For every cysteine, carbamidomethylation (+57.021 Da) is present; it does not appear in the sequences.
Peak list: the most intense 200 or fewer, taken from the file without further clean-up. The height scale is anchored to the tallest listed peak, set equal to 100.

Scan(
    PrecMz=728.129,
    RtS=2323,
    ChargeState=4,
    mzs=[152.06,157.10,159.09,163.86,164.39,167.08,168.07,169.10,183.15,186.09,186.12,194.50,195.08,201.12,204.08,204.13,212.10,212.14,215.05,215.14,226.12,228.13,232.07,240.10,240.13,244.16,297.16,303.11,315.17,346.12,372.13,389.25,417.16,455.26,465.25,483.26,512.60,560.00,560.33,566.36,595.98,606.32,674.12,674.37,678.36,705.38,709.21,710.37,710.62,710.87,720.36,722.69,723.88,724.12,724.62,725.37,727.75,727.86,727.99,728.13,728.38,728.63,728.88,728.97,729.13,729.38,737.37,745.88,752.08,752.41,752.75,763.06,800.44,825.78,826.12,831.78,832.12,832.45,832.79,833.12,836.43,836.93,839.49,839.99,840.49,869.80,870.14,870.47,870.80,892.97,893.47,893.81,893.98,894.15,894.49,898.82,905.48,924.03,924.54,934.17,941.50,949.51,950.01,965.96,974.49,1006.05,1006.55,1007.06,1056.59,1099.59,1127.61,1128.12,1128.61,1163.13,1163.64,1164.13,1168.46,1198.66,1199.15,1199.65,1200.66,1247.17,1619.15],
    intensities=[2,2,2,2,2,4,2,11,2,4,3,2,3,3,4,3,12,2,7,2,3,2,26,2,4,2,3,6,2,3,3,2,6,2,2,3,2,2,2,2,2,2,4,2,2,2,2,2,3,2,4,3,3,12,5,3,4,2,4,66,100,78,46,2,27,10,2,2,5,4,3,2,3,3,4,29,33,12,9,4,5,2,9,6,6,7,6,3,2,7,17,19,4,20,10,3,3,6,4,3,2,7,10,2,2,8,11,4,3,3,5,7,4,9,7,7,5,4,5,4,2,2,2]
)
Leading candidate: ACANPAAGSVILLENLRFHVEEEGKGK
Conf.: strong, 90%
Modified residues: only the fixed ones | Monoisotopic mass: 2908.4865 Da | Observed mass: 2908.487 Da | Order taken from the database: G8-V10, E14-F18, H19-E23, G24-K25, G26-K27
What each peak is: 169.10: internal PA, 186.09: internal AN, 186.12: y2-H2O, 204.08: a2, 204.13: y2, 212.10: internal NP, 228.13: internal NL, 232.07: b2, 240.13: internal PAA, 297.16: internal PAAG, 303.11: b3, 315.17: y6-H2O++, 346.12: internal CAN, 389.25: y4, 417.16: b4, 483.26: internal PAAGSV, 710.37: y26++++, 710.62: y26++++ 13C, 710.87: y26++++ 13C2, 723.88: p-NH3++++, 728.13: p++++, 728.38: p++++ 13C, 728.63: p++++ 13C2, 728.88: p++++ 13C3, 752.08: y20+++, 752.41: y20+++ 13C, 752.75: y20+++ 13C2, 831.78: y23+++, 832.12: y23+++ 13C, 832.45: y23+++ 13C2, 832.79: y23+++ 13C3, 836.43: y14++, 836.93: y14++ 13C, 869.80: y24+++, 870.14: y24+++ 13C, 870.47: y24+++ 13C2, 870.80: y24+++ 13C3, 892.97: y15++, 893.47: y25+++, 893.81: y25+++ 13C, 894.15: y25+++ 13C2, 894.49: y25+++ 13C3, 949.51: b18++, 950.01: b18++ 13C, 1006.05: y17++, 1006.55: y17++ 13C, 1007.06: y17++ 13C2, 1127.61: y20++, 1128.12: y20++ 13C, 1128.61: y20++ 13C2, 1163.13: y21++, 1163.64: y21++ 13C, 1164.13: y21++ 13C2, 1198.66: y22++, 1199.15: y22++ 13C, 1199.65: y22++ 13C2, 1247.17: y23++

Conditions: Protease used: trypsin. Precursor fragmentation: HCD.